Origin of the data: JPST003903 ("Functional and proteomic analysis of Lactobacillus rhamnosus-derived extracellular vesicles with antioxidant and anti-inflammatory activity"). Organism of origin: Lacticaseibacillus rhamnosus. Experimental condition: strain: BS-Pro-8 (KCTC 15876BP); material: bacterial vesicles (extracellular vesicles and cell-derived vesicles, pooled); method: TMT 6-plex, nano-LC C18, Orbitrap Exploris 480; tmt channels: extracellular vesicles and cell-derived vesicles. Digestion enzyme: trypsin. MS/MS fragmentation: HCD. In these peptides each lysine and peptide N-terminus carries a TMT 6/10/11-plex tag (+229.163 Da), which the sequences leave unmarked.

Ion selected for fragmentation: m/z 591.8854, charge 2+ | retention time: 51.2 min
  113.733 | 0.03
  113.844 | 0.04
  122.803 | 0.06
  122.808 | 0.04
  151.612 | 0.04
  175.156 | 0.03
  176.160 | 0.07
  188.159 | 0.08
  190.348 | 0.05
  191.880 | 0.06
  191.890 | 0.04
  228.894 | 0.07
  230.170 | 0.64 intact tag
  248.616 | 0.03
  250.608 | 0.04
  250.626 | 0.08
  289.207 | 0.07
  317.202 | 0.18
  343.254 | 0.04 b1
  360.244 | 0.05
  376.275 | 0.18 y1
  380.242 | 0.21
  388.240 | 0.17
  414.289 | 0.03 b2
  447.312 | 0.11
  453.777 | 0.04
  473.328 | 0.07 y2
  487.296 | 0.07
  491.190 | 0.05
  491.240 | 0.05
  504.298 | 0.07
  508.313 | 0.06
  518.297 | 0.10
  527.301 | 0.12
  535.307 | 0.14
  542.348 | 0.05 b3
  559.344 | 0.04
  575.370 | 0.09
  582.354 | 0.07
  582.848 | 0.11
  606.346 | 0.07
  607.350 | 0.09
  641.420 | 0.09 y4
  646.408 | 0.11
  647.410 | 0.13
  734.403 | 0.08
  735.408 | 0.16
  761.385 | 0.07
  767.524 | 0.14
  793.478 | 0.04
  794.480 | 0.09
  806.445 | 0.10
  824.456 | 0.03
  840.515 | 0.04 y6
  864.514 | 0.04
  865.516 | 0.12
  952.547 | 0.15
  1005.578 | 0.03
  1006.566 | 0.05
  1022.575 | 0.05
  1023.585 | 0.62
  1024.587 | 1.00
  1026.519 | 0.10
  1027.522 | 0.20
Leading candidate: IAQPAPK (probable, 90%)
Modifications: only the fixed ones
Formula: C49[13C]8H97N11[15N]2O13
Error: +2.1 ppm
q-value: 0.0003
Source protein: Phenylalanine--tRNA ligase beta subunit (pheT, A0AAX0K2J0)
Protein positions: 705-711
Taxon: Lacticaseibacillus rhamnosus
Stretches of unproven order: P4-A5
Probable co-eluting peptide: SAFAQAK, 2+, precursor 590.86. Ions: b2 at 388.240; y2 at 447.312; b3 at 535.307; y3 at 575.370; b4 at 606.346; y4 at 646.408; b5 at 734.403; y5 at 793.478; y6 at 864.514